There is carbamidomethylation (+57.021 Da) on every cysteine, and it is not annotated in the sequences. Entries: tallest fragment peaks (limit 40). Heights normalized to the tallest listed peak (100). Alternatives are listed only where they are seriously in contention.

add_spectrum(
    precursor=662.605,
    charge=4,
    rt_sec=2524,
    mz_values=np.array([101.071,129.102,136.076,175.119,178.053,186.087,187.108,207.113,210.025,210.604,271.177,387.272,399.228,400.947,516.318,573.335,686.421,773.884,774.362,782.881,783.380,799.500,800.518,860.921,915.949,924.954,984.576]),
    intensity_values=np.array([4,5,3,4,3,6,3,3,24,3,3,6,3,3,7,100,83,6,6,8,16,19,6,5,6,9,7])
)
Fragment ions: immonium Q at 101.071, immonium Y at 136.076, y1 at 175.119, GQ internal at 186.087, SV internal at 187.108, a2 at 207.113, y2-NH3 at 271.177, y3 at 387.272, IGEV internal at 399.228, y4 at 516.318, y5 at 573.335, y6 at 686.421, b14-H2O++ at 773.884, b14-NH3++ at 774.362, b14++ at 782.881, y7 at 799.500, b16++ at 860.921, b17-H2O++ at 915.949, b17++ at 924.954, y9 at 984.576
Candidate: AYDKSEDDLKALQSVGQIIGEVLR
How sure: good, 90%
Monoisotopic mass: 2646.3865 Da | Matched intensity: 83% | Source protein: 26S proteasome AAAATPase subunit RPT4a, putative (ACA1_315060, L8GZM9) | Residues: 41-64 | Residues whose order the peaks leave open: A1-S14, V22-L23

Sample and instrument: The sample was sourced from Acanthamoeba castellanii str. Neff. Sample details: strain: Neff; material: purified mature cyst walls. Protein cleavage by trypsin.